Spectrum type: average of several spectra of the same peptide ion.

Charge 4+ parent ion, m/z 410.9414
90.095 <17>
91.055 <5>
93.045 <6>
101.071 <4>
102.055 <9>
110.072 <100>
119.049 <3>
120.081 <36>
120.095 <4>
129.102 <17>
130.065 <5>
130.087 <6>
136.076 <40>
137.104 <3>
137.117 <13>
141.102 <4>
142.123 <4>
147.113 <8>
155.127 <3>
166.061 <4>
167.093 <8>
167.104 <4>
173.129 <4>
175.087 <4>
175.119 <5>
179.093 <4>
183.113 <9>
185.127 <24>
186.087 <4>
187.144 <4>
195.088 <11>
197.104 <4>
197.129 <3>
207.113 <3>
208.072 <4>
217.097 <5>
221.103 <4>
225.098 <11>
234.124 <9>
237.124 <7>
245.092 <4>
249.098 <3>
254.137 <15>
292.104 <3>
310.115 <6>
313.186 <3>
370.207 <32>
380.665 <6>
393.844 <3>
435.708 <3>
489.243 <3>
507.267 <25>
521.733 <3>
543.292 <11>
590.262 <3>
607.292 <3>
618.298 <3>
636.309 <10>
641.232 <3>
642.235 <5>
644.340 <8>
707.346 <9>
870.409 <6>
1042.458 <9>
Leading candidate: LNFSHGDYAEHGQR[+10.0083]
Confidence: high
Not ruled out: none in contention
Mods: a heavy SILAC label on R14
Chemical formula: C64[13C]6H99N19[15N]4O23
Bond coverage: 9 of 13
Protein match: Pyruvate kinase I (pykF, P0AD61)
Protein positions: 33-46
Order taken from the database: L1-S4, G6-D7
What each peak is: 101.071 -> imm. Q, 102.055 -> imm. E, 110.072 -> imm. H, 120.081 -> imm. F, 136.076 -> imm. Y, 167.093 -> HG-CO internal, 185.127 -> y1, 186.087 -> GQ internal, 195.088 -> HG internal, 197.104 -> SH-CO internal, 225.098 -> SH internal, 254.137 -> y4++, 310.115 -> HGD internal, 313.186 -> y2, 370.207 -> y3, 393.844 -> y10+++, 435.708 -> y7++, 507.267 -> y4, 521.733 -> y9++, 590.262 -> y10++, 618.298 -> y5-H2O, 636.309 -> y5, 707.346 -> y6, 870.409 -> y7, 1042.458 -> y9

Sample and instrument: Sample source (organism): Escherichia coli. The fragmentation method was HCD.